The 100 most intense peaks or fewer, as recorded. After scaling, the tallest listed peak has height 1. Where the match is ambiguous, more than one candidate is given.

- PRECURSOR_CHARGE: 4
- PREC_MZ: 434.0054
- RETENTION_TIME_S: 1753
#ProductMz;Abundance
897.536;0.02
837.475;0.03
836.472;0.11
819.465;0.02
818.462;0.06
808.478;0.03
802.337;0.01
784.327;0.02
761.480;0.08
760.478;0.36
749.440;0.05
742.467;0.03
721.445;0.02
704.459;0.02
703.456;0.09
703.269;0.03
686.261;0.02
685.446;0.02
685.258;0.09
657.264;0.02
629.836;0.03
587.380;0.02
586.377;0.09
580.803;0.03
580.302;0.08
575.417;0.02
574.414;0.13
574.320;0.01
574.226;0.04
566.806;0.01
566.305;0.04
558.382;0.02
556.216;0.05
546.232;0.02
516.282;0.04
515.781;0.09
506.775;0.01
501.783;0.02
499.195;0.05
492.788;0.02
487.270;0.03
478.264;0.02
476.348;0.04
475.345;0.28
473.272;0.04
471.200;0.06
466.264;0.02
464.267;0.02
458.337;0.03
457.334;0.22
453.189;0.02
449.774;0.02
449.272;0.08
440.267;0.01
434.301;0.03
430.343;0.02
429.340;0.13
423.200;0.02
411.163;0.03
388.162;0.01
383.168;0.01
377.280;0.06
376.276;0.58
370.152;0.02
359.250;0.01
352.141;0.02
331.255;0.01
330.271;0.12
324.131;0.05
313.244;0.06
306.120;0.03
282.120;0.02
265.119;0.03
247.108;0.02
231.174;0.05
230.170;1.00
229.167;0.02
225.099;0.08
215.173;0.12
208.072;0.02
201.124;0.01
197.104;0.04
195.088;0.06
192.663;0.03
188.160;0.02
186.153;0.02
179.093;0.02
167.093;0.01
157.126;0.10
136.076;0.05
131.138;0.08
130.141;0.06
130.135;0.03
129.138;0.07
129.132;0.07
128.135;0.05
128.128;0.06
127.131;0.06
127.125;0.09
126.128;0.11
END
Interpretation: K[TMT6plex]VEYSHGEVVK[TMT6plex] (more likely than not) / [TMT6plex]-KVEYSHGEVVK[TMT6plex] (less likely)
The fragments leave the site open.
Protein: Complement factor H (Cfh, P06909)
Position in protein: 645-655
Neutral mass: 1731.992 Da
Ions assigned (top candidate): 376.276 is y1, 475.345 is y2, 574.414 is y3, 703.456 is y4, 760.478 is y5, 897.536 is y6, 449.272 is y6 2+, 492.788 is y7 2+, 574.320 is y8 2+, 457.334 is b2, 586.377 is b3, 749.440 is b4, 836.472 is b5, 487.270 is b6 2+, 515.781 is b7 2+, 580.302 is b8 2+, 629.836 is b9 2+, 359.250 is y1-NH3, 685.446 is y4-H2O, 742.467 is y5-H2O, 440.267 is y6-H2O 2+, 818.462 is b5-H2O, 478.264 is b6-H2O 2+, 506.775 is b7-H2O 2+, 330.271 is a1, 429.340 is a2, 558.382 is a3, 721.445 is a4, 808.478 is a5, 167.093 is internal HG-CO, 195.088 is internal HG, 197.104 is internal SH-CO, 225.099 is internal SH, 282.120 is internal SHG, 306.120 is internal HGE-H2O, 324.131 is internal HGE, 370.152 is internal YSH-H2O, 388.162 is internal YSH, 411.163 is internal SHGE, 423.200 is internal HGEV, 136.076 is imm. Y, 230.170 is cleaved tag, 126.128 is tag reporter, 127.125 is tag reporter, 127.131 is tag reporter, 128.128 is tag reporter, 128.135 is tag reporter, 129.132 is tag reporter, 129.138 is tag reporter, 130.135 is tag reporter, 130.141 is tag reporter, 131.138 is tag reporter, 231.174 is cleaved tag isotope, 377.280 is y1 isotope, 430.343 is a2 isotope, 449.774 is y6 2+ isotope, 458.337 is b2 isotope, 476.348 is y2 isotope, 516.282 is b7 2+ isotope, 575.417 is y3 isotope, 580.803 is b8 2+ isotope, 587.380 is b3 isotope, 704.459 is y4 isotope, 761.480 is y5 isotope, 819.465 is b5-H2O isotope, 837.475 is b5 isotope

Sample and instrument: Organism(s): Mus musculus. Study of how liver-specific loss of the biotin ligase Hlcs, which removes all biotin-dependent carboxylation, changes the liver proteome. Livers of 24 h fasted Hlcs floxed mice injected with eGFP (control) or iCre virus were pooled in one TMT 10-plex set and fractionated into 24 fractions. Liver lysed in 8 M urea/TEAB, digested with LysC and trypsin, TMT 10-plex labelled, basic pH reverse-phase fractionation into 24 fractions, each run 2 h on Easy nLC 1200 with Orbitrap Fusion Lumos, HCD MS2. Sample conditions: run type: fraction series; material: liver; genotype: Hlcs floxed; time: 24 h fasted; tmt mix: eGFP-injected control and iCre-injected Hlcs liver knockout; fraction: 15. Proteolysis was carried out with trypsin. Fragmentation: HCD; instrument: Orbitrap Fusion Lumos.